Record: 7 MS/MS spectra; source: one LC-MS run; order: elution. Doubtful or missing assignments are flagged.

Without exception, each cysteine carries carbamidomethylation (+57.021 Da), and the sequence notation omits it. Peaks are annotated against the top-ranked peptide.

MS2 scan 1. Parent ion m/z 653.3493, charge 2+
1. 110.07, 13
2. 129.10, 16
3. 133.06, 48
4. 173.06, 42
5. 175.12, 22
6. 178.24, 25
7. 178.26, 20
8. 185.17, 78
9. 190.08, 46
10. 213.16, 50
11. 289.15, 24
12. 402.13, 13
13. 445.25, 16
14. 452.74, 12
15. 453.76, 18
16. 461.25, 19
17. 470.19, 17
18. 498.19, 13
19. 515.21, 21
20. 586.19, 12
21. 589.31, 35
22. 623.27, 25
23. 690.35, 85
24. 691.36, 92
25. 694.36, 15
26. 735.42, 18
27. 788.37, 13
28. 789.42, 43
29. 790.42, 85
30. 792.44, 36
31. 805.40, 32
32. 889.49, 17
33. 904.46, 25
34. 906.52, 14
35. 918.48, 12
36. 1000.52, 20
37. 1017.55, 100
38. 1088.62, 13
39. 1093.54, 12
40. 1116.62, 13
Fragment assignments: no assignments
Match: none found
Some peaks fit a peptide that may have been co-isolated: DGDNLVTGAGATGR (2+, m/z 652.32): 173.06 = b2; 175.12 = y1; 402.13 = b4; 461.25 = y5; 515.21 = b5; 589.31 = y7; 690.35 = y8; 789.42 = y9

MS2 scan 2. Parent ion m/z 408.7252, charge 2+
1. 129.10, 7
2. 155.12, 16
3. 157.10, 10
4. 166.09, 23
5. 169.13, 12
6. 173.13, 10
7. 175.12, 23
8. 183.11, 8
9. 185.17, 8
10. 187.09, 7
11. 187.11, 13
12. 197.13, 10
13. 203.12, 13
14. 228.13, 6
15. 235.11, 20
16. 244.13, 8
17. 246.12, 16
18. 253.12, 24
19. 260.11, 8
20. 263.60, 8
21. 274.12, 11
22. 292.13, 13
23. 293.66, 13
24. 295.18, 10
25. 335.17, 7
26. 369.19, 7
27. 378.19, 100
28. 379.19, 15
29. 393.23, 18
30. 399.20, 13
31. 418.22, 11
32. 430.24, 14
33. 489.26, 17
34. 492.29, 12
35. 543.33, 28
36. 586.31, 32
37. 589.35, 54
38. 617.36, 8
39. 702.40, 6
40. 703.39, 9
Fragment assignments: 543.33 = y5; 175.12 = y1; 246.12 = a2; 430.24 = y4; 274.12 = b2; 369.19 = b3-H2O
Match: SWISPAR
Confidence: weak

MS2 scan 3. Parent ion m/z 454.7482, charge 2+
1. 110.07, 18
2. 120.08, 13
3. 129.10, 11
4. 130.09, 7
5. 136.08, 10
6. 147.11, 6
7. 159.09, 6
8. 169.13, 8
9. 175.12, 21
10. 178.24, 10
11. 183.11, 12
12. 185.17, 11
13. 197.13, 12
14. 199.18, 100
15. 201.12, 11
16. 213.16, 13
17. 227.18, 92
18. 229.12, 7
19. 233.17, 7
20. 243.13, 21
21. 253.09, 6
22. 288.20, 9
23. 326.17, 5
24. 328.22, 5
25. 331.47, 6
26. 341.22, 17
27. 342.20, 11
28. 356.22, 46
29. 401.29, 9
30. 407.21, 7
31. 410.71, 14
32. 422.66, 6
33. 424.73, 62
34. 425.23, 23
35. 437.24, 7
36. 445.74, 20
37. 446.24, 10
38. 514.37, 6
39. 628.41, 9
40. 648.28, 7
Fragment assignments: no assignments
Match: no reliable match

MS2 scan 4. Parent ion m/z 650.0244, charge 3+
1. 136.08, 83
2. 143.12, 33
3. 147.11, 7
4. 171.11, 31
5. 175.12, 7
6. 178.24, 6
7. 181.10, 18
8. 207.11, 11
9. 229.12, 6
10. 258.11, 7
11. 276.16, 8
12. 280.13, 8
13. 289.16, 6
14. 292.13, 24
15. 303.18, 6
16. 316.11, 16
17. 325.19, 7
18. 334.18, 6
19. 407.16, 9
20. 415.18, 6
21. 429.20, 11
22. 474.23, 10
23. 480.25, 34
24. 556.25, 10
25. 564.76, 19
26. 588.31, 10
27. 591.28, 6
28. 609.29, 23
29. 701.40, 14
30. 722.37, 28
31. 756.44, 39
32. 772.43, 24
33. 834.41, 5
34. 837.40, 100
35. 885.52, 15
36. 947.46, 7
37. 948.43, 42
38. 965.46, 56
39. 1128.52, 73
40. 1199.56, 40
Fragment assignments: no assignments
Match: unassigned
Some peaks fit a peptide that may have been co-isolated: VDEALAIEAAAAR (2+, m/z 650.35): 175.12 = y1; 415.18 = b4; 588.31 = y6; 701.40 = y7; 772.43 = y8; 885.52 = y9

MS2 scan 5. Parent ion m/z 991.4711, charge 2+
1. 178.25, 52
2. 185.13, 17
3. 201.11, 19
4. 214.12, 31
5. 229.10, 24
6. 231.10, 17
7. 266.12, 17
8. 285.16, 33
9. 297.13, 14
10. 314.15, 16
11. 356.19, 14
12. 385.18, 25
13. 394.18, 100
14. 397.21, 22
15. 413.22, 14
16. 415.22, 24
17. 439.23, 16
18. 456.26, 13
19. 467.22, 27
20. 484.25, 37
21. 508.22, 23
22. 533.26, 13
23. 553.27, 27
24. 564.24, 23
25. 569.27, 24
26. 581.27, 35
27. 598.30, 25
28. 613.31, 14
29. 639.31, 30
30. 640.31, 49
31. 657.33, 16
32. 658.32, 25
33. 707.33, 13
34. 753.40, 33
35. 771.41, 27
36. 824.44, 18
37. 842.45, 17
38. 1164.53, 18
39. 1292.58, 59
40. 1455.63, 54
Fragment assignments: no assignments
Match: unknown

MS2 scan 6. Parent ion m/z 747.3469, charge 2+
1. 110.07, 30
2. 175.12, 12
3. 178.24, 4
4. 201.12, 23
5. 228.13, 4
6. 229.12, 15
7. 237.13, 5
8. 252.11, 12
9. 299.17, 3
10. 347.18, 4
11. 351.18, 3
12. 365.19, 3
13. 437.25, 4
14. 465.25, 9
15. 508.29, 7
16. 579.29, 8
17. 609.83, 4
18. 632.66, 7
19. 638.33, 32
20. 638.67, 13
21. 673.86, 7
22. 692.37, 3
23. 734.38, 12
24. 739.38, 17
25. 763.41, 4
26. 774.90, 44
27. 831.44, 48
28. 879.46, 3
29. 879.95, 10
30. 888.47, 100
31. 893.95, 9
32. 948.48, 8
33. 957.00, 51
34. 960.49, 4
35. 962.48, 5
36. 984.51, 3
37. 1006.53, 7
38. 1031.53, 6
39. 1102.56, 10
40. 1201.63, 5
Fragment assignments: no assignments
Match: no confident match
Some peaks fit a peptide that may have been co-isolated: DLVHNLAMQVAASRPEYVAR (3+, m/z 747.39): 175.12 = y1; 229.12 = b2; 465.25 = b4; 508.29 = y4; 579.29 = b5; 692.37 = b6; 734.38 = y6; 763.41 = b7

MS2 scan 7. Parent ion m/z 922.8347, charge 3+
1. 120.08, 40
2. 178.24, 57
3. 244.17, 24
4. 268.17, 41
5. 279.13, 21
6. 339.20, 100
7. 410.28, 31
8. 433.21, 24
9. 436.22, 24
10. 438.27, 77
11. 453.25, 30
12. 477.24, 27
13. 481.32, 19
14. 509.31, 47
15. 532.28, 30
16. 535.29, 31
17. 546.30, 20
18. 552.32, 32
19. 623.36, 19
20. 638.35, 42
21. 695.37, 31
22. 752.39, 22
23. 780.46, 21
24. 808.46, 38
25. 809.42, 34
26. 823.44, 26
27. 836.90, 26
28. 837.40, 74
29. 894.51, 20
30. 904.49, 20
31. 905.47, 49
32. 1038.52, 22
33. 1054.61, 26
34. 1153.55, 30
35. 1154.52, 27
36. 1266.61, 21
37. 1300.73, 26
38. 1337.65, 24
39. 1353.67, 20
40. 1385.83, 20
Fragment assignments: 120.08 = imm. F; 1300.73 = b12; 1054.61 = b10; 244.17 = y2; 904.49 = y9-NH3; 1353.67 = y13
Match: LAALRPEVGFVFIGPDYYGGSSLLPK
Confidence: very weak

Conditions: The sample comes from Moorella thermoacetica ATCC 39073. Recorded for this sample: strain: ATCC 39073. The digest was prepared with trypsin. Fragmentation: HCD; instrument: Orbitrap Fusion Lumos.